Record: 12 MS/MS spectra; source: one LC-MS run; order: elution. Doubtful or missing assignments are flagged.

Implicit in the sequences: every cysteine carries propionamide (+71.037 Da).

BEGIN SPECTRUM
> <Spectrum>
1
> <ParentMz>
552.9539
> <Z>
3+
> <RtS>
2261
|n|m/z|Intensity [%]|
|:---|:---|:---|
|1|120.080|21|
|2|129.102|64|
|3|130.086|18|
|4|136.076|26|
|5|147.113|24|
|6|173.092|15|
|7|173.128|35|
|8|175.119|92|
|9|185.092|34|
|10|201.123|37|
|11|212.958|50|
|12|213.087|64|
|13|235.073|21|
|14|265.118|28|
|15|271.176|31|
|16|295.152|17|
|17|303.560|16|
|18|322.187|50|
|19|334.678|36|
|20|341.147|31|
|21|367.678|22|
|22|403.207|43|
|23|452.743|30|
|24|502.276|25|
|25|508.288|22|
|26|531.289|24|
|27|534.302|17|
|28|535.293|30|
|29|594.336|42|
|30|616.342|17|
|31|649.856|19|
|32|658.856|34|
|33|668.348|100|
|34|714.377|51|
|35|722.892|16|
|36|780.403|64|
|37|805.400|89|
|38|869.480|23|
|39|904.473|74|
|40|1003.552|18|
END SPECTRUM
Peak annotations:
175.119,y1
531.289,y4
668.348,y5
334.678,y5 2+
805.400,y6
403.207,y6 2+
904.473,y7
452.743,y7 2+
1003.552,y8
502.276,y8 2+
594.336,y10 2+
658.856,y11 2+
722.892,y12 2+
780.403,y13 2+
213.087,b2
341.147,b3
271.176,y2-NH3
649.856,y11-H2O 2+
714.377,y12-NH3 2+
185.092,a2
Best hit: PDQEALVVHHENIR, probability 99%
Monoisotopic mass: 1655.8380 Da
Bond coverage: 10 of 13
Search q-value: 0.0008
Peptide ends: one end was not made by the enzyme
Order not shown by the fragments: A5-L6, E11-I13

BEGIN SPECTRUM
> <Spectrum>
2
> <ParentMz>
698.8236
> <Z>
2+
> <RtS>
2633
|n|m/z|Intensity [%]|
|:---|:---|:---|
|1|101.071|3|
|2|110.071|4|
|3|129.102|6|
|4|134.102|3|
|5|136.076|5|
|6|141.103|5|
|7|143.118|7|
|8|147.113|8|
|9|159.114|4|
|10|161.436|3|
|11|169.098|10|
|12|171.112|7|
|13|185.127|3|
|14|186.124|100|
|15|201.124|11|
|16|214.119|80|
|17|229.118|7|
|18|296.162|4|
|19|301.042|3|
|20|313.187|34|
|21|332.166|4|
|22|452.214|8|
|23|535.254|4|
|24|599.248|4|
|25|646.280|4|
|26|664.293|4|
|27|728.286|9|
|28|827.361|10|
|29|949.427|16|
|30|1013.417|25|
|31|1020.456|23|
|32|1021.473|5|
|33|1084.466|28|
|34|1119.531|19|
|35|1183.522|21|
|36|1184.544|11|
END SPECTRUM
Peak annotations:
147.113,y1
452.214,y3
599.248,y4
728.286,y5
827.361,y6
1013.417,y8
1084.466,y9
1183.522,y10
214.119,b2
313.187,b3
129.102,y1-H2O
535.254,y4-CH4SO
664.293,y5-CH4SO
949.427,y8-CH4SO
1119.531,y10-CH4SO
296.162,b3-NH3
186.124,a2
143.118,int(VA-CO)
171.112,int(VA)
201.124,int(EV-CO)
229.118,int(EV)
Best hit: NVVAGEVEM[Oxidation]SW[Dioxidation]K, probability 90%
Monoisotopic mass: 1395.6340 Da
Bond coverage: 8 of 11
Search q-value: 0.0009
Order not shown by the fragments: N1-V2, G5-E6, S10-W11

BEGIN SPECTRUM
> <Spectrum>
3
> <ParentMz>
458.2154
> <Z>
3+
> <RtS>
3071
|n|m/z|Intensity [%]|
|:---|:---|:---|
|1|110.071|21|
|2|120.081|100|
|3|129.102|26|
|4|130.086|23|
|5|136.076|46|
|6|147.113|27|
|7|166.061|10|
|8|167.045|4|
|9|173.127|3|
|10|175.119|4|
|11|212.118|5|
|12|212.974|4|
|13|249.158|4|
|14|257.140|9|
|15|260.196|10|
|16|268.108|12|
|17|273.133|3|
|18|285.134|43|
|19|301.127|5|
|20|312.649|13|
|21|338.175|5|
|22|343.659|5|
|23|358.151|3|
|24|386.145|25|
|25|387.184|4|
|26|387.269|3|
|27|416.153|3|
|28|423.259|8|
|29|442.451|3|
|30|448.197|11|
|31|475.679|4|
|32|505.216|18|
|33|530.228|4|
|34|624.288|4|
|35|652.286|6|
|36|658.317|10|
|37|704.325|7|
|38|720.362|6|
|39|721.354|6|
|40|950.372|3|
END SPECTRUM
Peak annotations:
147.113,y1
260.196,y2
423.259,y3
721.354,y6
285.134,b2
448.197,b3
505.216,b4
652.286,b5
950.372,b8
129.102,y1-H2O
130.086,y1-NH3
704.325,y6-NH3
257.140,a2
624.288,a5
273.133,int(HY-CO)
301.127,int(HY)
358.151,int(HYG)
110.071,imm H
120.081,imm F
136.076,imm Y
Best hit: FHYGFN[Ammonia-loss]SNYLK, probability 40%; else FHYGFNSN[Ammonia-loss]YLK, probability 35%; else another sequence or form, probability 25%
The site of the modification is ambiguous.

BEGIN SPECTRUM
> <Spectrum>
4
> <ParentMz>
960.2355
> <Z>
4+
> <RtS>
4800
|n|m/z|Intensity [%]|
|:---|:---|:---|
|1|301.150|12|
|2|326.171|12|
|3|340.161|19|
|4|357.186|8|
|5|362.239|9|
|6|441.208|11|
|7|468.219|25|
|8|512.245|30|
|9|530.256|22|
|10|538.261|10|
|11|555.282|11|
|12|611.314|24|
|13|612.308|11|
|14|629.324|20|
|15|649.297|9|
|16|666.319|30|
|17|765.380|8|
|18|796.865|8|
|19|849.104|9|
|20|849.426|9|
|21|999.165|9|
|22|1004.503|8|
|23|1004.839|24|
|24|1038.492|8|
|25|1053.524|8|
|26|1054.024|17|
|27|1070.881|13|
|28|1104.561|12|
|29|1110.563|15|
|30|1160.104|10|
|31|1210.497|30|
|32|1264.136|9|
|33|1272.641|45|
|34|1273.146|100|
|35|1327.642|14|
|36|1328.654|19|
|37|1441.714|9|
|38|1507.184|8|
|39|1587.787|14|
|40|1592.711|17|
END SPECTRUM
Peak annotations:
362.239,y3
1327.642,y11
1587.787,y13
1053.524,y17 2+
1272.641,y21 2+
1004.503,y25 3+
530.256,b6
629.324,b7
1264.136,y21-NH3 2+
441.208,b5-H2O
512.245,b6-H2O
611.314,b7-H2O
301.150,int(ATQ)
326.171,int(PEV)
340.161,int(PNQ)
468.219,int(PNQQ)
538.261,int(PTPNQ)
666.319,int(PTPNQQ)
1004.839,y25 3+ 13C
1054.024,y17 2+ 13C
1273.146,y21 2+ 13C
1328.654,y11 13C
Best hit: SAATQAVPTPNQQPEVLYNQIFINNEWHDAVSKK, probability 60%; else another sequence or form, probability 40%

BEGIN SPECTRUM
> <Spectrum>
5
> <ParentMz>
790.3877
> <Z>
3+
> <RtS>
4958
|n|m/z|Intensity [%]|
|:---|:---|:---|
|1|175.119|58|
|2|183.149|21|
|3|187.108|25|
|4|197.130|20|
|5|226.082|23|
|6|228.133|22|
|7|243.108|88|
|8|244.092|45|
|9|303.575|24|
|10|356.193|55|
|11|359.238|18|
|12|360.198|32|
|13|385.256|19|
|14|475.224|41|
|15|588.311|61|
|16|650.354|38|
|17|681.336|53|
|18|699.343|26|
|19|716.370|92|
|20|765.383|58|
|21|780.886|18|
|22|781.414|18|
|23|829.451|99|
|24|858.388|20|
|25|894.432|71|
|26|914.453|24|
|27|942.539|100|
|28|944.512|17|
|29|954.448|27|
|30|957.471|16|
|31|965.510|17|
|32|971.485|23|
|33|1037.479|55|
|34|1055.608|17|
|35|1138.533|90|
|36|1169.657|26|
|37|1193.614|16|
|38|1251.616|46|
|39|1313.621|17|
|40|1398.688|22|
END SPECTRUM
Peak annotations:
175.119,y1
359.238,y3
650.354,y5
765.383,y6
894.432,y7
1037.479,y8
1138.533,y9
1251.616,y10
1398.688,y11
187.108,b2
858.388,b8
971.485,b9
954.448,b9-NH3
Best hit: SVNESLNNLFITE[Methyl]EDYQALR, probability 90%
Monoisotopic mass: 2368.1547 Da
Bond coverage: 11 of 19
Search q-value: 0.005
Order not shown by the fragments: S1-V2, N3-N8, Y16-Q17, A18-L19

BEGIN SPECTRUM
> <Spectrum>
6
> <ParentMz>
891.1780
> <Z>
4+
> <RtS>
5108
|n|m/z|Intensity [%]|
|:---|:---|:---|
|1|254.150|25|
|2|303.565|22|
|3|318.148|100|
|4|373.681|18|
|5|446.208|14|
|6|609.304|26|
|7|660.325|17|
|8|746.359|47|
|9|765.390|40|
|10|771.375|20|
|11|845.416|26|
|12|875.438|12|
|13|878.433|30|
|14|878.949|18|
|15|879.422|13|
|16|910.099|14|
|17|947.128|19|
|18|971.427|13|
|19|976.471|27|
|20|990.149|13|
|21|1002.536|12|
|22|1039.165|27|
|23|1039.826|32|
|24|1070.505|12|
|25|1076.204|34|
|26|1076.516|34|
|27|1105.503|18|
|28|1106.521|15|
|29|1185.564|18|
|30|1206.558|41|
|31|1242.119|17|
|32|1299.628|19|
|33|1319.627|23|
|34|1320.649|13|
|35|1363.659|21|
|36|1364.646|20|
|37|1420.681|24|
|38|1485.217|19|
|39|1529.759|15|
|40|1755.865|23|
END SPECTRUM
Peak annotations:
609.304,y5
746.359,y6
373.681,y6 2+
845.416,y7
976.471,y8
1105.503,y9
1206.558,y10
1319.627,y11
660.325,y11 2+
1529.759,y13
765.390,y13 2+
1755.865,y15
878.433,y15 2+
1185.564,y20 2+
1242.119,y21 2+
1299.628,y22 2+
1420.681,y24 2+
1485.217,y25 2+
318.148,b3
446.208,b4
254.150,b3-CH4SO
Best hit: M[Oxidation]AVQFELEDLN[Deamidated]MRPDPEPLLTEMVHEAAYR, probability 75%; else M[Oxidation]AVQFELEDLNMRPDPEPLLTEMVHEAAYR with an M+1 precursor, probability 10%; else another sequence or form, probability 15%
The extra dalton could be deamidation or an isotope peak.

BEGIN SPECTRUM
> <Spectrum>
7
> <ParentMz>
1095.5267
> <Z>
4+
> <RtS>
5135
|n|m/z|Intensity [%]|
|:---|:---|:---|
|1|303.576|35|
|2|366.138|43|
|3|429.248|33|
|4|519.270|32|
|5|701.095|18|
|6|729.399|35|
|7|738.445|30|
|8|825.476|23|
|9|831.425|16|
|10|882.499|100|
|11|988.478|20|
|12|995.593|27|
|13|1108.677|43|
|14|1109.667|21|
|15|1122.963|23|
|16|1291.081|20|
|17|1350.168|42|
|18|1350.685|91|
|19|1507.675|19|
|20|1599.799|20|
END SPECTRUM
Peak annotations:
429.248,y4
738.445,y7
825.476,y8
882.499,y9
995.593,y10
1108.677,y11
Best hit: NSM[Oxidation]TFSGPVEDMFGYTVQQYENEEGKWVLIGSPLVGQPK with an M+1 precursor, probability 25%; else NSMTFSGPVEDM[Oxidation]FGYTVQQYENEEGKWVLIGSPLVGQPK with an M+1 precursor, probability 25%; else another sequence or form, probability 50%
The site of the modification is ambiguous.

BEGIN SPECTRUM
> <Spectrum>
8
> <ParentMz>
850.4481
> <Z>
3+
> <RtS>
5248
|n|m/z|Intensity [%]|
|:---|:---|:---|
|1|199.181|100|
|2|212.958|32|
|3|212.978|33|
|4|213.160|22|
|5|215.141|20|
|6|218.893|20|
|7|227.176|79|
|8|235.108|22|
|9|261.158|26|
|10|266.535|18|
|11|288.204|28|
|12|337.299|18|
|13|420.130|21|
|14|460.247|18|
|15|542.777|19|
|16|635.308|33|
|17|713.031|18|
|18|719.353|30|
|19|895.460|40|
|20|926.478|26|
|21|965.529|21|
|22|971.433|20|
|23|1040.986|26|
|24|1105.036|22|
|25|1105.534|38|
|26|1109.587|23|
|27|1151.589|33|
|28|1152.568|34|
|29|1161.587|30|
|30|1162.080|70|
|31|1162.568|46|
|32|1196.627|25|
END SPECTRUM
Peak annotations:
635.308,y6
895.460,y8
1109.587,y10
1196.627,y11
1105.036,y21 2+
1161.587,y22 2+
227.176,b2
1152.568,b11
199.181,a2
1105.534,y21 2+ 13C
1162.080,y22 2+ 13C
Best hit: LIIEAMESAGHSISTLFLCGGLSK with an M+1 precursor, probability 90%
Monoisotopic mass: 2547.3077 Da
Bond coverage: 7 of 23
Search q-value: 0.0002
Order not shown by the fragments: E4-H11, S12-I13, T15-L16, F17-L18, C19-K24

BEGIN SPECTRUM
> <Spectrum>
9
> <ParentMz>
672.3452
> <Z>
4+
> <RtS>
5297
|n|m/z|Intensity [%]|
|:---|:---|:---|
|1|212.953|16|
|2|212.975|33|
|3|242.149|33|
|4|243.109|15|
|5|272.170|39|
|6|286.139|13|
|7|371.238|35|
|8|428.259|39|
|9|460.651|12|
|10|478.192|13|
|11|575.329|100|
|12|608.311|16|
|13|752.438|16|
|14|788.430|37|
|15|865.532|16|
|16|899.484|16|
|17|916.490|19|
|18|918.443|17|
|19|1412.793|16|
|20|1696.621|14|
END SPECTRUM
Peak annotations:
272.170,y2
371.238,y3
428.259,y4
575.329,y5
788.430,y7
916.490,y8
242.149,b3
899.484,y8-NH3
243.109,int(QN)
286.139,int(AVD)
Best hit: GIAVDPTVGYLFFSDWQNVFGVPR with an M+2 precursor, probability 90%
Monoisotopic mass: 2683.3435 Da
Bond coverage: 7 of 23
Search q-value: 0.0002
Order not shown by the fragments: G1-A3, V4-W16, N18-V19, P23-R24

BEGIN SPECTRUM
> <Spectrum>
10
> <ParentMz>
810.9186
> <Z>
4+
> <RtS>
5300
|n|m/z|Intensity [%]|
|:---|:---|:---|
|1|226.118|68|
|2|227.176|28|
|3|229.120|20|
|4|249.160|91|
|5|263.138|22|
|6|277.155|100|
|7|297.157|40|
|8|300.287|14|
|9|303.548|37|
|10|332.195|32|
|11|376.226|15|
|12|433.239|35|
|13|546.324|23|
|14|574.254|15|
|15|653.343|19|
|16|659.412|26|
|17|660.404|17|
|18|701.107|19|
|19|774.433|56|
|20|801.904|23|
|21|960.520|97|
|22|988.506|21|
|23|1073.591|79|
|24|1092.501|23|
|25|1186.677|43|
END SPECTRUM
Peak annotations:
332.195,y3
433.239,y4
546.324,y5
659.412,y6
774.433,y7
960.520,y8
1073.591,y9
1186.677,y10
277.155,b2
376.226,b3
249.160,a2
226.118,int(PQ)
227.176,int(II)
229.120,int(DI)
297.157,int(PQA)
574.254,int(PLM[Oxidation]DT)
Best hit: YLVTFSPLM[Oxidation]DTQDDPQAIIIWDILTGQK with an M+3 precursor, probability 85%; else another sequence or form, probability 15%
Monoisotopic mass: 3236.6315 Da
Bond coverage: 10 of 27
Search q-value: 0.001
Order not shown by the fragments: Y1-L2, T4-I18, G26-K28

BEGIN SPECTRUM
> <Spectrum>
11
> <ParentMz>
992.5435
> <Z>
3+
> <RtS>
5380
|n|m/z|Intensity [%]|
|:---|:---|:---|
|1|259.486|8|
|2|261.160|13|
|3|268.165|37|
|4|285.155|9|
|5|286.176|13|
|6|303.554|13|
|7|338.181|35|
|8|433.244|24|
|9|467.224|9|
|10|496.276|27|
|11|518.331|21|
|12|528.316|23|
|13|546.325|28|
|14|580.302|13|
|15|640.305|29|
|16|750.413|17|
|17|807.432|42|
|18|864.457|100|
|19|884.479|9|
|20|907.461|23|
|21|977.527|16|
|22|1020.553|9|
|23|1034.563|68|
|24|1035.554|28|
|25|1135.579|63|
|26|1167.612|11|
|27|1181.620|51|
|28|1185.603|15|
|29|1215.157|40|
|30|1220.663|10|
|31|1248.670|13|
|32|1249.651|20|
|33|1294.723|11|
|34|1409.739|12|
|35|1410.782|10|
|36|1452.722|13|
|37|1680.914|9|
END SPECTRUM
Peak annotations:
338.181,y2
467.224,y3
580.302,y4
750.413,y6
807.432,y7
864.457,y8
977.527,y9
1034.563,y10
1181.620,y11
1294.723,y12
1409.739,y13
1215.157,y24 2+
286.176,b3
433.244,b4
546.325,b5
884.479,b9
1680.914,b17
268.165,b3-H2O
528.316,b5-H2O
1020.553,b11-H2O
1167.612,b12-H2O
518.331,a5
261.160,int(LF)
285.155,int(GIGG)
496.276,int(PGIID)
Best hit: ATLFLPPGSGPFPGIIDIFGIGGGLLEYR with an M+1 precursor, probability 99%
Monoisotopic mass: 2973.6004 Da
Bond coverage: 15 of 28
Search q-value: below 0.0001
Order not shown by the fragments: A1-L3, P6-S9, G10-I16, G24-L25, Y28-R29

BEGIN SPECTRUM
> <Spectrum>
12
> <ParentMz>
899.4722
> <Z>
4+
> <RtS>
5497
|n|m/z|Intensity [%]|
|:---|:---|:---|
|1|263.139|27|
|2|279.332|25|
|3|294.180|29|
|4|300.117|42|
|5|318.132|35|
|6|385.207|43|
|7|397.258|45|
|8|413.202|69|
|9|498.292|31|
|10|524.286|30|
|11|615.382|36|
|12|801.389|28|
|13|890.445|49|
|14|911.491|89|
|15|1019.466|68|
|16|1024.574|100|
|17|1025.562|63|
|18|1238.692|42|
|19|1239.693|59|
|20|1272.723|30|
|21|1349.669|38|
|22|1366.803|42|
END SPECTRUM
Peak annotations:
397.258,y3
911.491,y8
1024.574,y9
1238.692,y11
318.132,b3
300.117,b3-H2O
413.202,b4-H2O
263.139,int(YV)
294.180,int(PPV)
1239.693,y11 13C
Best hit: ETSIIMPPVFTSFQDYVTGLQTLISNVVDHIK with an M+2 precursor, probability 60%; else another sequence or form, probability 40%

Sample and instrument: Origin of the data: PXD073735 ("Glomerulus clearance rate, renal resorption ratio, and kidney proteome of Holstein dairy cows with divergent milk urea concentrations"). The sample originates from Bos taurus. The sample: strain: German Holstein; material: kidney cortex and medulla; medium: total mixed ration, 15% crude protein. enzyme=trypsin. Source instrument: Q Exactive HF.